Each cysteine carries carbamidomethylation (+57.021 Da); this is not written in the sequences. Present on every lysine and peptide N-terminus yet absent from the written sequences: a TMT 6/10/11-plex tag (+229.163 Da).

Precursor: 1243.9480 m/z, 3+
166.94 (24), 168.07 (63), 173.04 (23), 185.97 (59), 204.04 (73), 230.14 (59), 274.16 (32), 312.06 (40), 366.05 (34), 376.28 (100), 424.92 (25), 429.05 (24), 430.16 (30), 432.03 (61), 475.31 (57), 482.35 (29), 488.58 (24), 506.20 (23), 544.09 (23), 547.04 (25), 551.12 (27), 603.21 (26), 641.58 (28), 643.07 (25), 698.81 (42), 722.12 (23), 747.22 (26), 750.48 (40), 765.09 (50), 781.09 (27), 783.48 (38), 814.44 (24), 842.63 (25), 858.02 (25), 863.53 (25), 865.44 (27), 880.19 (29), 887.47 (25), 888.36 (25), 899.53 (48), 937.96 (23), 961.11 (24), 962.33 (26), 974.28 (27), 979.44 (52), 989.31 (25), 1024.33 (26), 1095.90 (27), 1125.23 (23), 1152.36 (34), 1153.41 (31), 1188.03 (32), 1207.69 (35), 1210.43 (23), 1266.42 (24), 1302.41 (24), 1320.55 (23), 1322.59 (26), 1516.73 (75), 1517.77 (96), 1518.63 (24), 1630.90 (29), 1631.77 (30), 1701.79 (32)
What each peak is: no ion series assigned
Call: no peptide assigned
Neutral mass: 3728.822 Da

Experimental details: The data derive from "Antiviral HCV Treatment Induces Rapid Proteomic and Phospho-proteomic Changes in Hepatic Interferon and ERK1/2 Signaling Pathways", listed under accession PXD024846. The sample originates from Homo sapiens. Lysates reduced, alkylated, methanol/chloroform precipitated, LysC/trypsin digested, TMT10plex labelled, pooled; Fe-NTA phosphopeptide enrichment; nanoLC C18 Orbitrap, SPS-MS3 (HCD) and a second HCD-MS2 ion-trap analysis. The data come from Orbitrap Fusion. Fragment masses are of low resolution, good to about 0.5 m/z.